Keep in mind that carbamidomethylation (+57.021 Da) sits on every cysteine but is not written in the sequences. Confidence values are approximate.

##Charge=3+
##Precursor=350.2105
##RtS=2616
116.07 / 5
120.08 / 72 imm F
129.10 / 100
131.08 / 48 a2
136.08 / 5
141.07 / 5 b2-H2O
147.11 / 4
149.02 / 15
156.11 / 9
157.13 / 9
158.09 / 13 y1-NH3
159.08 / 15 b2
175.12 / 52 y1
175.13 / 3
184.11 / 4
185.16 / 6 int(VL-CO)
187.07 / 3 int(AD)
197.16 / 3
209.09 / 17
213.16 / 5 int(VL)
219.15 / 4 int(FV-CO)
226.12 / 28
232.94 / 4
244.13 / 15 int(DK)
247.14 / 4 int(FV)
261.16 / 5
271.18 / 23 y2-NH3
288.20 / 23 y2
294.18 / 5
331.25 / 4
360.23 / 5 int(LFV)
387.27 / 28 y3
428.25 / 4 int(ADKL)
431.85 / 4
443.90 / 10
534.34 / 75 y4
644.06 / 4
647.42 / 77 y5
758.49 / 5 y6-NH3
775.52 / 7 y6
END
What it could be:
  SADKLFVLR	0.99
PTMs: none
Molecular formula: C48H81N13O13
Calculated monoisotopic mass: 1047.6077 Da
Precursor mass error: +1.9 ppm
Matched intensity: 67%
Backbone bonds with an ion: 7 of 8
Order taken from the database: S1-A2

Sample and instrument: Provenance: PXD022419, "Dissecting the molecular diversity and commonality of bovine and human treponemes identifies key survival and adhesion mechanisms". Sample details: material: cell pellet. The digestion used trypsin. Acquired on Q Exactive.